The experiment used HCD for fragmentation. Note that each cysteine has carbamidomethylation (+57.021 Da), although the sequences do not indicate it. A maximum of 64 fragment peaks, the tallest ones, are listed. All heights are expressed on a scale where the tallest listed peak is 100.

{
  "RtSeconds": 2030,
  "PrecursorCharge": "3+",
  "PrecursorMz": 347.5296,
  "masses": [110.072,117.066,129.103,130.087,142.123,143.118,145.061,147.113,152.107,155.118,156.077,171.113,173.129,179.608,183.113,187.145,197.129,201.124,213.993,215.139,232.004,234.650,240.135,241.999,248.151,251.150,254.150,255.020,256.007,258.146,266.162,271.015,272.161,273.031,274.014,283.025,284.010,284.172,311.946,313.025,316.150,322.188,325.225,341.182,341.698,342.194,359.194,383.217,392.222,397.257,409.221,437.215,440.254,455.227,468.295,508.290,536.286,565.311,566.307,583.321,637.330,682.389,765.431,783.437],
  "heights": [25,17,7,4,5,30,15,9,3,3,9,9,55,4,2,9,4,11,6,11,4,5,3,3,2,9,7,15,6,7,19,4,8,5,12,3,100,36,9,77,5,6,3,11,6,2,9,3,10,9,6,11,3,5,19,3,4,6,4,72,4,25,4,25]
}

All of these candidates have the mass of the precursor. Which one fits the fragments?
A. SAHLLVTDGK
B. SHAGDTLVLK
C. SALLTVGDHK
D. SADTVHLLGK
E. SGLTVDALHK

The answer is E. Matched fragment ions of the b and y series: 2 for A, 1 for B, 3 for C, 1 for D and 13 for E.

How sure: 99%
What each peak is: y1 at 147.113, y2 at 284.172, y3 at 397.257, y4 at 468.295, y4 2+ at 234.650, y5 at 583.321, y6 at 682.389, y6 2+ at 341.698, y7 at 783.437, y7 2+ at 392.222, b2 at 145.061, b3 at 258.146, b4 at 359.194, y1-H2O at 129.103, y1-NH3 at 130.087, y2-H2O at 266.162, y5-H2O at 565.311, y7-H2O at 765.431, y7-H2O 2+ at 383.217, b3-H2O at 240.135, b4-H2O at 341.182, b5-H2O at 440.254, a2 at 117.066, int(GLT-H2O) at 254.150, int(GLT) at 272.161, int(TVD) at 316.150, int(ALH) at 322.188, int(DALH) at 437.215, imm H at 110.072